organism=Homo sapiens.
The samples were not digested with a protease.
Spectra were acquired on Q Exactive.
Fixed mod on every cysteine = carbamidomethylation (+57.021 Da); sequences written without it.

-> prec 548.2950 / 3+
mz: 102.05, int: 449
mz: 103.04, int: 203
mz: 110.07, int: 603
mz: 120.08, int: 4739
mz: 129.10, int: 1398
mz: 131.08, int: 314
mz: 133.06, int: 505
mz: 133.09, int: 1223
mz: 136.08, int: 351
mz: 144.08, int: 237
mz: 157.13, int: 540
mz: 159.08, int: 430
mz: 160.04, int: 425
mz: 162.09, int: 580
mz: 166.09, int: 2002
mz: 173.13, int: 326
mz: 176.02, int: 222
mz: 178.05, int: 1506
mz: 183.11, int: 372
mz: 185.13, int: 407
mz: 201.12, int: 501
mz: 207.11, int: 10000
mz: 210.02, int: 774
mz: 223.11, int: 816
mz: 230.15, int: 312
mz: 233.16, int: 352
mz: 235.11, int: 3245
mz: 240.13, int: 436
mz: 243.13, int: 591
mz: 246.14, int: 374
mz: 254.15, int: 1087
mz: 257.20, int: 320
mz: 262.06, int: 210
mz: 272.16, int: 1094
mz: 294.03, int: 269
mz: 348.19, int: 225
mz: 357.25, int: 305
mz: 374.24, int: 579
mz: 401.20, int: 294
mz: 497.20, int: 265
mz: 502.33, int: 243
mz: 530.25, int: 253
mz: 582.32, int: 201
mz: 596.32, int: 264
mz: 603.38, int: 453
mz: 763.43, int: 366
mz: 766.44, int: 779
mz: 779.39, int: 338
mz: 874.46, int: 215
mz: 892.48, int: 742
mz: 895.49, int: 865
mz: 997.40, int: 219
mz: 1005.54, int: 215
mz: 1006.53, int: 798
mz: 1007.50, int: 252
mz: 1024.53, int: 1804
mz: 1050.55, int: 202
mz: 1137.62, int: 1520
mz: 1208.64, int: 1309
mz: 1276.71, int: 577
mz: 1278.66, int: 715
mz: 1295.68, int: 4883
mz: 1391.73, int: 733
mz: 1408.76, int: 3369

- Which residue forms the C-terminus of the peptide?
  Asparagine [N].

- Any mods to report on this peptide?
  Negative.

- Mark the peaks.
  133.06 is y1+, 246.14 is y2+, 374.24 is y3+, 502.33 is y4+, 603.38 is y5+, 766.44 is y6+, 895.49 is y7+, 1024.53 is y8+, 1137.62 is y9+, 1208.64 is y10+, 1295.68 is y11+, 1408.76 is y12+, 235.11 is b2+, 348.19 is b3+, 1007.50 is y8-NH3+, 596.32 is y10-NH3++, 1278.66 is y11-NH3+, 1391.73 is y12-NH3+, 207.11 is a2+, 131.08 is int SA-CO, 157.13 is int AL-CO, 159.08 is int SA, 173.13 is int LS-CO, 183.11 is int LS-H2O, 185.13 is int AL, 201.12 is int LS, 230.15 is int TK, 243.13 is int LE, 254.15 is int LSA-H2O, 257.20 is int KK, 272.16 is int LSA, 401.20 is int SALE, 102.05 is immonium E, 120.08 is immonium F, 136.08 is immonium Y

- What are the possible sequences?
  SFLSALEEYTKKLN
ID confidence: 0.99
Other possibilities: n/a

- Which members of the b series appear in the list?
  b2 and b3.

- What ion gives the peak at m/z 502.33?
  The m/z 502.33 peak is y4+, meaning the last 4 residues (KKLN), charge 1+.